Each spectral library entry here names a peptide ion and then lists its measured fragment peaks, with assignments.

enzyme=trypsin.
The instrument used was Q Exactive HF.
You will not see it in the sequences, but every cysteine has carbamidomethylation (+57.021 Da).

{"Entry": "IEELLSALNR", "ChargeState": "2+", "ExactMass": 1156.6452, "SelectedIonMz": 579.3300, "ms2": [[84.045, 7, "imm. E-18"], [84.081, 7], [86.097, 100, "imm. L/I"], [87.056, 2, "imm. N"], [88.040, 2], [101.071, 8], [102.055, 6, "imm. E"], [104.053, 3], [110.071, 14], [112.087, 2, "imm. R-17"], [115.086, 2], [120.081, 24], [128.107, 4], [129.065, 1], [129.102, 10], [130.086, 5], [133.043, 2], [136.075, 17], [143.118, 4], [147.113, 7], [157.133, 4, "internal AL-28"], [158.092, 4, "y1-17"], [159.076, 2, "internal SA"], [159.092, 3], [169.133, 2], [171.112, 3], [173.128, 54, "internal LS-28"], [175.118, 21, "y1"], [183.112, 3, "internal LS-18"], [183.148, 2], [185.128, 3, "internal AL"], [185.165, 2], [187.144, 8], [197.127, 5], [199.180, 4, "internal LL-28"], [200.140, 2, "internal LN-28"], [201.123, 24, "internal LS"], [210.772, 3], [211.143, 1], [215.139, 40, "a2"], [225.124, 2, "b2-18"], [227.174, 3, "internal LL"], [228.134, 3, "internal LN"], [229.118, 2], [231.097, 2, "internal EE-28"], [233.165, 2], [237.123, 5], [240.134, 2], [241.083, 2, "internal EE-18"], [243.133, 40, "b2"], [244.166, 2], [254.150, 3], [259.092, 8, "internal EE"], [272.134, 4, "y2-17"], [272.163, 2], [283.142, 4], [289.160, 3, "y2"], [306.162, 2], [326.173, 2], [354.166, 4, "b3-18"], [356.218, 2, "internal ELL"], [372.176, 20, "b3"], [385.220, 2, "y3-17"], [402.248, 5, "y3"], [455.226, 1], [456.237, 2], [473.282, 8, "y4"], [485.264, 3, "b4"], [516.327, 2], [543.288, 2, "y5-17"], [560.314, 36, "y5"], [584.273, 2], [585.273, 2], [636.286, 1], [673.397, 29, "y6"], [698.360, 2], [754.381, 4], [755.379, 6], [786.483, 15, "y7"], [846.451, 3], [855.422, 3], [856.425, 9], [857.424, 11], [897.512, 3, "y8-18"], [915.523, 24, "y8"], [954.491, 2], [955.487, 6], [956.494, 14], [1026.561, 1, "y9-18"], [1044.564, 7, "y9"]]}
Est. probability: 0.99

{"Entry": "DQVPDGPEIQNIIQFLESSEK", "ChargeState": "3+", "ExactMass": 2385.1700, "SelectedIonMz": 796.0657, "ms2": [[169.133, 2, "internal VP-28"], [171.112, 2], [173.128, 2], [175.119, 2], [183.113, 2], [183.149, 2], [185.092, 2], [197.128, 5, "internal VP"], [199.071, 2, "internal ES-18"], [199.180, 2], [200.140, 5, "internal QV-28"], [201.123, 3], [209.055, 4], [211.142, 2], [213.159, 2], [215.138, 2, "internal EI-28"], [216.097, 5, "a2"], [217.082, 2, "internal ES"], [219.149, 3], [221.128, 2], [225.123, 2, "internal EI-18"], [226.081, 10, "b2-18"], [227.066, 14, "b2-17"], [227.103, 6, "internal PE"], [228.133, 3, "internal QV"], [230.076, 7], [233.164, 2, "internal FL-28"], [235.108, 2], [240.133, 2], [242.149, 9, "internal IQ"], [243.107, 4, "internal QN"], [243.134, 4, "internal EI"], [244.092, 100, "b2"], [245.128, 4], [247.144, 6], [258.143, 3, "y2-18"], [261.158, 4, "internal FL"], [270.108, 4, "internal PDG"], [284.123, 7, "internal GPE"], [284.194, 2], [303.115, 3], [305.181, 2], [311.171, 2], [312.155, 3, "internal VPD"], [315.166, 2, "a3"], [340.186, 2, "internal PEI"], [343.161, 21, "b3"], [356.192, 2, "internal IQN"], [363.187, 8, "y3"], [372.192, 2], [389.217, 5, "internal IQF"], [426.198, 4], [432.197, 2], [450.218, 20, "y4"], [478.196, 8], [496.202, 17, "internal PDGPE"], [497.225, 2], [529.242, 2], [561.254, 3, "y5-18"], [579.259, 14, "y5"], [581.292, 10], [582.287, 4, "internal PEIQN"], [590.309, 2], [591.274, 2], [609.283, 11, "internal PDGPEI"], [639.304, 2], [689.378, 2], [692.346, 11, "y6"], [737.339, 10], [752.387, 2], [821.395, 2, "y7-18"], [833.372, 5], [834.362, 5], [836.396, 2], [838.349, 2, "b8"], [839.413, 20, "y7"], [851.385, 10], [857.470, 2], [896.543, 2], [936.477, 3], [946.455, 2], [947.467, 2], [949.459, 5, "y8-18"], [950.440, 12, "y8-17"], [964.468, 11], [967.466, 16, "y8"], [968.482, 8], [998.469, 2], [1036.527, 2], [1061.539, 3], [1062.543, 5, "y9-18"], [1077.537, 2], [1079.511, 2, "b10"], [1080.556, 22, "y9"], [1193.621, 3, "y10"], [1194.607, 5], [1248.629, 2], [1307.674, 7, "y11"], [1418.694, 5, "y12-17"], [1435.736, 3, "y12"]]}
Est. probability: 0.99

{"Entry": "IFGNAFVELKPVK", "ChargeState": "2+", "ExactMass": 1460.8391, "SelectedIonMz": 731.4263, "ms2": [[101.071, 6], [102.055, 8, "imm. E"], [104.053, 10], [110.071, 26], [116.070, 7], [120.081, 84, "imm. F"], [129.102, 54, "y1-18"], [130.065, 10], [130.086, 13, "y1-17"], [133.043, 7], [136.076, 49], [143.117, 10], [147.113, 28, "y1"], [157.096, 3], [157.133, 9], [158.092, 4], [159.077, 4], [159.091, 30], [169.134, 13], [171.076, 8], [171.112, 7], [172.071, 7], [173.128, 6], [175.119, 32], [183.112, 12], [183.149, 15], [185.128, 6], [187.071, 7], [187.144, 6], [189.086, 12], [197.128, 13], [199.107, 5], [199.180, 17], [200.139, 13], [201.123, 17], [202.082, 6], [204.134, 7], [205.096, 6], [207.112, 13], [211.143, 12], [215.138, 16], [217.135, 12], [227.102, 6], [227.174, 4], [228.134, 32], [229.117, 15], [233.165, 49, "a2"], [235.107, 15], [242.185, 10], [243.107, 13, "internal GNA"], [243.134, 8], [245.129, 7], [246.181, 3, "y2"], [261.159, 18, "b2"], [263.103, 11], [272.170, 10], [284.160, 15], [318.179, 8, "b3"], [319.138, 10, "internal FGN"], [325.223, 5, "y3-18"], [342.205, 5, "internal VEL"], [343.236, 27, "y3"], [345.154, 6], [362.181, 7], [376.187, 12, "internal FVE"], [386.185, 11], [387.198, 7], [390.173, 10], [398.201, 7], [403.207, 12], [416.214, 10], [441.220, 6], [471.322, 10, "y4"], [502.228, 3], [519.248, 3], [529.293, 7], [540.289, 3], [584.412, 4, "y5"], [607.308, 9], [653.374, 6], [657.291, 6], [708.349, 16], [713.446, 9, "y6"], [715.367, 4], [744.320, 12], [812.528, 11, "y7"], [837.390, 8], [857.405, 10], [878.440, 8, "b8"], [917.415, 6], [922.458, 8], [934.443, 100], [959.593, 13, "y8"], [972.427, 12], [1047.516, 10], [1128.522, 7], [1161.575, 12], [1201.689, 12, "y11"], [1202.677, 6], [1236.601, 7]]}
Est. probability: 0.99

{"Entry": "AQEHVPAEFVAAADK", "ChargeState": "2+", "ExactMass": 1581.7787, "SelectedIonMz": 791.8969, "ms2": [[110.072, 33, "imm. H"], [115.087, 2, "internal AA-28"], [120.081, 19, "imm. F"], [129.102, 25, "y1-18"], [130.086, 13, "y1-17"], [136.076, 10], [136.086, 2], [141.102, 2, "internal PA-28"], [143.081, 4, "internal AA"], [147.113, 22, "y1"], [164.082, 2], [169.097, 6, "internal PA"], [171.113, 4, "internal VA"], [173.128, 2], [175.119, 7], [183.076, 8, "b2-17"], [186.124, 2], [187.107, 2], [200.102, 16, "b2"], [201.123, 4], [209.139, 21, "internal HV-28"], [210.853, 5], [221.104, 10], [226.118, 6], [228.133, 3], [237.135, 16, "internal HV"], [239.113, 7, "internal EH-28"], [242.149, 3, "internal VAA"], [244.128, 4, "y2-18"], [247.144, 2, "internal FV"], [249.098, 15, "internal EH-18"], [249.124, 2], [258.111, 2], [258.144, 2], [262.139, 21, "y2"], [267.108, 36, "internal EH"], [275.135, 7], [298.139, 20, "internal PAE"], [299.139, 2], [318.180, 3, "internal FVA"], [329.144, 9, "b3"], [333.176, 18, "y3"], [348.160, 4], [366.177, 18, "internal EHV"], [369.169, 4], [378.140, 3], [382.171, 3], [389.219, 2, "internal FVAA"], [395.166, 4, "internal QEH"], [397.207, 3, "internal VPAE"], [404.214, 21, "y4"], [405.212, 2], [417.211, 6], [421.179, 4], [423.161, 7], [428.213, 2], [429.215, 2], [431.163, 3], [438.209, 31, "a4"], [445.208, 25, "internal PAEF"], [447.223, 3, "internal AEFV"], [448.193, 2, "b4-18"], [466.203, 87, "b4"], [475.251, 30, "y5"], [477.208, 2], [491.241, 4], [505.242, 11, "b9^2+"], [516.284, 6], [519.266, 4], [520.252, 4], [522.229, 8], [526.266, 2], [537.277, 49, "a5"], [544.276, 18, "internal PAEFV"], [547.264, 2, "b5-18"], [548.247, 4, "b5-17"], [554.773, 5, "b10^2+"], [565.272, 52, "b5"], [570.288, 2], [574.320, 10, "y6"], [587.316, 6], [615.313, 19, "internal PAEFVA"], [658.343, 5], [686.348, 17], [721.390, 8, "y7"], [757.391, 6], [850.429, 4, "y8"], [862.403, 9, "b8"], [872.412, 8], [876.433, 3], [884.454, 2], [921.464, 4, "y9"], [931.447, 3], [1000.500, 4, "y10-18"], [1009.474, 15, "b9"], [1018.518, 100, "y10"], [1108.529, 5], [1117.594, 12, "y11"], [1179.578, 2, "b11"], [1254.642, 4, "y12"]]}
Est. probability: 0.99

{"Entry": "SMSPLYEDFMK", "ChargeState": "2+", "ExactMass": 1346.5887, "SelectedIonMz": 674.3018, "ms2": [[101.071, 15], [102.055, 8, "imm. E"], [104.053, 22, "imm. M"], [110.071, 13], [120.081, 86, "imm. F"], [129.102, 43, "y1-18"], [130.086, 26, "y1-17"], [133.043, 13], [136.076, 45, "imm. Y"], [143.081, 100], [143.117, 7], [147.113, 45, "y1"], [155.081, 6], [157.097, 26], [157.133, 18], [158.092, 7], [159.076, 7], [159.092, 24], [169.133, 6], [171.113, 29], [173.128, 21], [175.119, 24], [181.097, 8], [183.112, 8], [183.149, 50], [185.092, 22], [185.128, 27], [185.164, 14], [191.085, 88, "a2"], [197.128, 7], [199.108, 22], [199.143, 7], [200.139, 9], [201.086, 6], [201.123, 17], [205.099, 10], [211.144, 28], [213.159, 9], [215.139, 6], [216.097, 6], [217.134, 29], [218.151, 11], [219.079, 60, "b2"], [219.150, 9], [229.117, 9], [233.096, 10], [244.165, 6], [245.128, 23], [246.127, 24], [249.159, 9], [263.101, 6], [267.148, 10], [274.123, 12], [278.152, 18, "y2"], [280.165, 18, "internal SPL-18"], [289.186, 7], [293.112, 7], [294.181, 7], [295.143, 8], [298.175, 11, "internal SPL"], [300.155, 7], [301.113, 7], [306.112, 14, "b3"], [328.163, 10], [343.160, 7], [345.157, 6], [346.177, 18], [360.226, 14], [374.208, 6, "internal PLY"], [392.143, 8, "internal EDF"], [392.196, 8], [408.139, 14, "internal YED"], [425.221, 18, "y3"], [488.284, 8], [503.249, 9, "internal PLYE"], [521.747, 18, "y8^2+"], [540.249, 18, "y4"], [542.271, 7], [559.317, 8], [574.226, 18], [618.273, 14, "internal PLYED"], [643.316, 9], [646.347, 9], [669.292, 23, "y5"], [687.307, 17], [757.359, 29], [765.341, 7, "internal PLYEDF"], [769.357, 9], [786.383, 15], [832.348, 55, "y6"], [847.430, 8], [856.430, 39], [863.405, 11], [945.435, 29, "y7"], [950.433, 15], [1003.500, 45], [1021.471, 11], [1042.491, 25, "y8"], [1129.523, 10, "y9"], [1150.564, 27]]}
Est. probability: 0.99

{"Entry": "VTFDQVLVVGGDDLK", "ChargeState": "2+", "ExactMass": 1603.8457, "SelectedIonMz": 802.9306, "ms2": [[120.081, 100, "imm. F"], [128.107, 6], [129.103, 31, "y1-18"], [130.086, 8, "y1-17"], [136.076, 38], [147.113, 26, "y1"], [159.076, 7], [169.097, 6], [171.112, 7], [173.129, 36, "a2"], [175.119, 13], [183.113, 23, "b2-18"], [185.128, 5], [185.165, 7, "internal VL-28"], [201.123, 40, "b2"], [210.749, 46], [213.160, 9, "internal VL"], [221.128, 25, "internal TF-28"], [228.133, 8, "internal QV"], [244.092, 23, "internal DQ"], [246.155, 10], [249.123, 22, "internal TF"], [260.197, 29, "y2"], [261.158, 12], [263.103, 8, "internal FD"], [303.108, 9], [312.229, 8, "internal VLV"], [324.188, 6], [330.182, 6, "b3-18"], [331.615, 6], [343.160, 23, "internal DQV"], [345.103, 22, "internal GGDD"], [364.149, 12, "internal TFD"], [375.223, 9, "y3"], [391.161, 29, "internal FDQ"], [398.169, 6], [430.192, 7], [444.167, 7], [456.243, 7, "internal DQVL"], [458.186, 9], [463.221, 8, "b4"], [486.302, 8], [492.204, 6], [547.271, 13, "y5"], [555.320, 7], [557.252, 8], [573.265, 9, "b5-18"], [591.279, 9, "b5"], [604.294, 93, "y6"], [656.331, 7], [690.358, 8], [701.390, 9], [703.359, 68, "y7"], [915.515, 73, "y9"], [970.478, 7], [999.026, 7], [1014.569, 26, "y10"], [1150.672, 8], [1257.661, 10, "y12"], [1459.266, 6]]}
Est. probability: 0.99